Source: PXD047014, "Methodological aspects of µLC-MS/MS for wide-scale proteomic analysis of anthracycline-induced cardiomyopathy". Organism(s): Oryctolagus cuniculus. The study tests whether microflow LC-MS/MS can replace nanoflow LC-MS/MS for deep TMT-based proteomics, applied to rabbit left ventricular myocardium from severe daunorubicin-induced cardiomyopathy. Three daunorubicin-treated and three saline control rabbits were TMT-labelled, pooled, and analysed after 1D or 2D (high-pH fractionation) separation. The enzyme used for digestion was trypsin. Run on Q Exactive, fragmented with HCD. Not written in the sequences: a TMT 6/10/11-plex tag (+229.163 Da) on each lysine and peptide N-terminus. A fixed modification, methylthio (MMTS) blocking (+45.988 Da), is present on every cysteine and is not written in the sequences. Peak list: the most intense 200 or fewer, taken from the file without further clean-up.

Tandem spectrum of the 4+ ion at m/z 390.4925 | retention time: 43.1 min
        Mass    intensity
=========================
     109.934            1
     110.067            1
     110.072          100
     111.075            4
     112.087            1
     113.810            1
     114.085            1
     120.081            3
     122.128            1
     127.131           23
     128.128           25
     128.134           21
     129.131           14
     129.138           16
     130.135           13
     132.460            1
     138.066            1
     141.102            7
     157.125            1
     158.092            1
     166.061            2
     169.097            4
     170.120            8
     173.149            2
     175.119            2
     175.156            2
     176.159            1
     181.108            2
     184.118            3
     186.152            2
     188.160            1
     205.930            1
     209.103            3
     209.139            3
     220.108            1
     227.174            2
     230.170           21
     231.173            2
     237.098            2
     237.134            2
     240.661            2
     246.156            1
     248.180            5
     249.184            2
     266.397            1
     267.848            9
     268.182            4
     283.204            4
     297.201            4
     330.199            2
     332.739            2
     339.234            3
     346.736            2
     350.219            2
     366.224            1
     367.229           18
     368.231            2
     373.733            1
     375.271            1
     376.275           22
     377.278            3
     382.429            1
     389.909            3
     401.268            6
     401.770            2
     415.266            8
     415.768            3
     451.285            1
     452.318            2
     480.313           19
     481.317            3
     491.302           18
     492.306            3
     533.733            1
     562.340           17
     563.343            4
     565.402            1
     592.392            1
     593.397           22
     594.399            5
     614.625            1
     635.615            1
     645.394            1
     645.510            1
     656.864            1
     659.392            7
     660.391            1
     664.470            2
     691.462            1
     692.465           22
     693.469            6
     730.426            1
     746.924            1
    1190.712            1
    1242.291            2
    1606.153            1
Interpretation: HLLVHAPADK (99%)
PTMs: only the fixed ones
Molecular formula: C66[13C]8H121N17[15N]2O17
Calculated monoisotopic mass: 1557.9397 Da
Share of listed intensity explained: 83%
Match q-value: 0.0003
Organism: Oryctolagus cuniculus
Neutral mass: 1557.941 Da
Fragment annotation: 110.072 immonium H; 111.075 immonium H iso1; 127.131 tag reporter; 128.128 tag reporter; 128.134 tag reporter; 129.131 tag reporter; 129.138 tag reporter; 130.135 tag reporter; 141.102 int AP-CO; 169.097 int AP; 181.108 int HA-CO; 184.118 b1 2+; 209.103 int HA; 209.139 int VH-CO; 227.174 int LL; 230.170 tag ion; 231.173 tag ion iso1; 237.134 int VH; 240.661 b2 2+; 246.156 y2 2+; 297.201 b3 2+; 330.199 y4 2+; 339.234 a1; 346.736 b4 2+; 350.219 int LVH; 367.229 b1; 368.231 b1 iso1; 376.275 y1; 377.278 y1 iso1; 415.266 b5 2+; 415.768 b5 2+ iso1; 452.318 a2; 480.313 b2; 481.317 b2 iso1; 491.302 y2; 492.306 y2 iso1; 562.340 y3; 563.343 y3 iso1; 565.402 a3; 593.397 b3; 594.399 b3 iso1; 659.392 y4; 660.391 y4 iso1; 664.470 a4; 692.465 b4; 693.469 b4 iso1; 730.426 y5